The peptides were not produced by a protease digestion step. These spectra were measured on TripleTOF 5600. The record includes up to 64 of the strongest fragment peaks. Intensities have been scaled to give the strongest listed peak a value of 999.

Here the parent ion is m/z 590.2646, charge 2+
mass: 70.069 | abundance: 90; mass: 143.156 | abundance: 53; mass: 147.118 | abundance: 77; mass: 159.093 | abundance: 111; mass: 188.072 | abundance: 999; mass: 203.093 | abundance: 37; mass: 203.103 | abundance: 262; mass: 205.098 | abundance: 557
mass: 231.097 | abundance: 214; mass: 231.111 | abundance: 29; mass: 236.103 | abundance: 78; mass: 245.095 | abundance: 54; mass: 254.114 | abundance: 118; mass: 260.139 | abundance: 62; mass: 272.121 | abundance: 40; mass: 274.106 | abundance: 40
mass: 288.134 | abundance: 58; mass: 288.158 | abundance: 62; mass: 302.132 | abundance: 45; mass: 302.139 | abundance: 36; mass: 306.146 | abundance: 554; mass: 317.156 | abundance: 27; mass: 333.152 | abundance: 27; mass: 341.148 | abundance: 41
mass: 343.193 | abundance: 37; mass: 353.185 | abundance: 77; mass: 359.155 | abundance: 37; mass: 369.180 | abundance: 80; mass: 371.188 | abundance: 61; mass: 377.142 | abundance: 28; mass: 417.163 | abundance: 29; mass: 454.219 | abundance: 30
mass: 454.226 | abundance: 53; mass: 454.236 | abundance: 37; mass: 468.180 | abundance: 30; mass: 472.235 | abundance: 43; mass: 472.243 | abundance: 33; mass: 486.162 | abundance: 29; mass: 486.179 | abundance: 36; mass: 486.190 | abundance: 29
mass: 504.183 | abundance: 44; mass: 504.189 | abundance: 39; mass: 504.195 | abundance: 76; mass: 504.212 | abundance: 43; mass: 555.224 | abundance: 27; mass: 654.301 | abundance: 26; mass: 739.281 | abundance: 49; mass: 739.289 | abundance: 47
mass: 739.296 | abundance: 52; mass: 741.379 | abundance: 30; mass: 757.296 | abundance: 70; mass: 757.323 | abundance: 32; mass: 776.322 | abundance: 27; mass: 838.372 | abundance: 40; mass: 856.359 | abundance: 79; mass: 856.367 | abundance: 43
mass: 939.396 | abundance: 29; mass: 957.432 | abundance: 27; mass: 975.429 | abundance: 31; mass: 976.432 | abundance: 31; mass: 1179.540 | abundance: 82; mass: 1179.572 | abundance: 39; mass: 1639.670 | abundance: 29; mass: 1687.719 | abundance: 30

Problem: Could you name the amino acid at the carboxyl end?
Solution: W, that is, tryptophan.

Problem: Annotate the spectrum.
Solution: y1+ +W (205.098) | y2+ +T (306.146) | b2+ +TE (231.097) | b3+ +A (302.132) | b4+ +D (417.163) | b5+ +S (504.195) | b10+ (975.429) | y2-H2O+ (288.134) | b8-H2O+ (757.296) | b9-H2O+ (856.367) | a2+ (203.103) | SPS-H2O internal (254.114) | SPS internal (272.121) | ADS internal (274.106) | SVT internal (288.158) | SPSS internal (359.155) | PSSV internal (371.188) | PSSVT internal (472.243) | immonium W (159.093) | b10+ isotope (976.432)

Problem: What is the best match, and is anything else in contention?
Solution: TEADSPSSVTW (prob. 99%)

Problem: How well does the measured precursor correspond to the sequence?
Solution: The theoretical value, m/z 590.2619, yields a relative error of +4.7 ppm.